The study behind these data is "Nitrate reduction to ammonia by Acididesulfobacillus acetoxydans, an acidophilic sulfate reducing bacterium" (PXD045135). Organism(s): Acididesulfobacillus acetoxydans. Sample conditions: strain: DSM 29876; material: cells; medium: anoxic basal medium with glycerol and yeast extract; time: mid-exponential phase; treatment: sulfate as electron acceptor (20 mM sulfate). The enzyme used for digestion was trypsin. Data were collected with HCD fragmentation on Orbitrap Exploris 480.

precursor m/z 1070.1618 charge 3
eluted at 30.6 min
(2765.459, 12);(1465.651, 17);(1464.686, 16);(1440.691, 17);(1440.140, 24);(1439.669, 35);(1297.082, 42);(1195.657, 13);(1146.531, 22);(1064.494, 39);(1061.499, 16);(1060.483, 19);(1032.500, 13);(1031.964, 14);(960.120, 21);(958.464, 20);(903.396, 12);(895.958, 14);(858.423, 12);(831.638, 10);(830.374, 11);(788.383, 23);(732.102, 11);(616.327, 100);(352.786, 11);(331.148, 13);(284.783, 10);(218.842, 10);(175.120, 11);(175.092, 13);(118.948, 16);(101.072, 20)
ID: MAQPWASRYPFVDGHGN(+0.98)FGSVDGDPAAAMR, 80%; else something unlisted, 20%
Measured neutral mass: 3207.464 Da
Fragment annotation: 175.120 (y1) | 616.327 (y6) | 788.383 (y8) | 903.396 (y9) | 1146.531 (y12) | 1465.651 (y15) | 830.374 (y17^2) | 1439.669 (y27^2) | 331.148 (b3) | 1031.964 (b18^2) | 1060.483 (b19^2) | 1297.082 (b24^2) | 175.092 (a2) | 1064.494 (p-NH3^3) | 101.072 (imm. Q)